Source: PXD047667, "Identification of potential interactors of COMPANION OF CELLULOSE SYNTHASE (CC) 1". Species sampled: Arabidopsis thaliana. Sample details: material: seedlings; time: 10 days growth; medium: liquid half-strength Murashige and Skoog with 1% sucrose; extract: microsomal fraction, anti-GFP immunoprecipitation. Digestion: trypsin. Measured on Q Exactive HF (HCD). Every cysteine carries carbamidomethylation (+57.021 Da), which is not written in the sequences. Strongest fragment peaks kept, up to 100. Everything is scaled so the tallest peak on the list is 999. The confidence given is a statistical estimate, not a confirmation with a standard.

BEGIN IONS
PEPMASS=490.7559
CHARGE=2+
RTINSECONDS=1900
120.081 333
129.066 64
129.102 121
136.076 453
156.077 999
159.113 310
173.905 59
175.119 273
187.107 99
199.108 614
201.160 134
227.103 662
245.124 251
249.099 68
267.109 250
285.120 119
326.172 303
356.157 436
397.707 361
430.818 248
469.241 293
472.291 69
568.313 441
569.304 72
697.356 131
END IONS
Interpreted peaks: 156.077 (y1) | 285.120 (y2) | 356.157 (y3) | 469.241 (y4) | 568.313 (y5) | 697.356 (y6) | 397.707 (y7^2) | 187.107 (b2) | 267.109 (y2-H2O) | 159.113 (a2) | 199.108 (int(PE-CO)) | 227.103 (int(PE)) | 326.172 (int(PEV))
Peptide: VSPEVIAEH (99%)
Modified residues: none
Molecular formula: C43H69N11O15
Precursor mass error: -0.2 ppm
Matched intensity: 70%
Bond coverage: 7 of 8
Observed mass: 979.497 Da
Residues the ladder does not order: V1-S2